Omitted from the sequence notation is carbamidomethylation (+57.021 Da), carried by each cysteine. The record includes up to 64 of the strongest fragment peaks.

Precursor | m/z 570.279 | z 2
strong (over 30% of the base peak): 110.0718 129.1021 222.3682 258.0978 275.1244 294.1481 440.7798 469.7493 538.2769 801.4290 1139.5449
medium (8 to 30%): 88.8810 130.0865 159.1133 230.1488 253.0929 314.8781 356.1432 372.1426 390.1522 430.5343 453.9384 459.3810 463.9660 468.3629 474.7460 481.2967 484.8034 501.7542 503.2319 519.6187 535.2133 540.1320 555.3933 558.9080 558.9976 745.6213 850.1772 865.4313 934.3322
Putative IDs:
  HHDIITEM(+15.99)K	99%
Share of listed intensity explained: 59% | Backbone bonds with an ion: 5 of 8 | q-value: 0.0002 | Protein match: OPT oligopeptide transporter (SMACR_03063, A0A8S8ZU29) | Position in protein: 118-126 | Taxon: Sordaria macrospora | Observed mass: 1138.543 Da | Order taken from the database: I5-E7, M8-K9
Peak identities: 294.1481: y2 | 865.4313: y7 | 501.7542: y8++ | 275.1244: b2 | 390.1522: b3 | 503.2319: b4 | 129.1021: y1-H2O | 130.0865: y1-NH3 | 230.1488: y2-CH4SO | 801.4290: y7-CH4SO | 469.7493: y8-CH4SO++ | 372.1426: b3-H2O | 538.2769: precursor-CH4SO++ | 1139.5449: precursor | 110.0718: imm H

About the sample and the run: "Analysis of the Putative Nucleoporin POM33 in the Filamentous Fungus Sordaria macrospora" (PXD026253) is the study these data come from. In terms of species, the sample is from Sordaria macrospora. Sample details: material: mycelium; medium: biomalt maize medium (BMM), liquid; time: 3 days growth; extract: anti-TagRFP-T pulldown, in-gel tryptic digest. Protease: trypsin. What were the spectra measured on? Q Exactive HF. Fragment peaks have been charge-reduced to 1+ wherever their charge could be determined.